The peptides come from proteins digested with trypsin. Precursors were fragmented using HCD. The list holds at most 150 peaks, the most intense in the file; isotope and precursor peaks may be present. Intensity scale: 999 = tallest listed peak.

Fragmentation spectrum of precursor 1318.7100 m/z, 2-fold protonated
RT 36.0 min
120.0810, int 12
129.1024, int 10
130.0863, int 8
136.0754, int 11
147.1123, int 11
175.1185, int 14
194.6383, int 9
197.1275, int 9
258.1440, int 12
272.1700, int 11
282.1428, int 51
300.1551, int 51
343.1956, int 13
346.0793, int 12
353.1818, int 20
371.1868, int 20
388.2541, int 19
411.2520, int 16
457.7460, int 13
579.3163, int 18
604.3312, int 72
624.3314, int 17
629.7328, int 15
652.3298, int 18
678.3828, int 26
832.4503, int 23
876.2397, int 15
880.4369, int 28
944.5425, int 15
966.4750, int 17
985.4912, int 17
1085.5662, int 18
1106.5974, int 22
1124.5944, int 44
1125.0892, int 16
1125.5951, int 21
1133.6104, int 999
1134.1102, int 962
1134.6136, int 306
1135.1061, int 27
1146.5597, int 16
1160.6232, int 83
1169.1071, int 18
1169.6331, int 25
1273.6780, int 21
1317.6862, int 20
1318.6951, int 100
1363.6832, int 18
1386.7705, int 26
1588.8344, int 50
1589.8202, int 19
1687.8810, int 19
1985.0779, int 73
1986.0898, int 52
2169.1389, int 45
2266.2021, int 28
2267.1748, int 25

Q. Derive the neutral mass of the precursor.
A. That works out to 2635.405 Da: (m/z − 1.00728) × 2.

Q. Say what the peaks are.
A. 147.1123 y1 +K, 388.2541 y3 +IQ, 604.3312 y5 +SE, 944.5425 y8 +LNI, 1160.6232 y10 +SE, 1273.6780 y11 +L, 1386.7705 y12 +L, 1588.8344 y14 +SD, 1687.8810 y15 +V, 1985.0779 y18 +PSL, 2169.1389 y20 +PS, 2266.2021 y21 +P, 1133.6104 y21++, 1169.1071 y22++ +A, 300.1551 b3 +EGL, 371.1868 b4 +A, 652.3298 b7 +PPS, 1363.6832 b14, 129.1024 y1-H2O, 130.0863 y1-NH3, 258.1440 y2-NH3, 1124.5944 y21-H2O++, 282.1428 b3-H2O, 353.1818 b4-H2O, 343.1956 a4, 624.3314 a7, 1318.6951 parent++, 1125.0892 y21-H2O++ iso1, 1125.5951 y21-H2O++ iso2, 1134.1102 y21++ iso1, 1134.6136 y21++ iso2, 1135.1061 y21++ iso3, 1986.0898 y18 iso1

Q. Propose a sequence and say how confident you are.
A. EGLAPPSPSLVSDLLSELNISEIQK [99%]

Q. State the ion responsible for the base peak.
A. m/z 1133.6104 is labelled y21++, which refers to the last 21 residues (PPSPSLVSDLLSELNISEIQK), charge 2+.

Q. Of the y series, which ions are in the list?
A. y1, y3, y5, y8, y10, y11, y12, y14, y15, y18, y20, y21 and y22.

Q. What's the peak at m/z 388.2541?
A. m/z 388.2541 represents y3, namely the last 3 residues (IQK), charge 1+.

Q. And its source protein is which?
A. Protein bicaudal D homolog 2 (BICD2, Q8TD16), residues 323 to 347.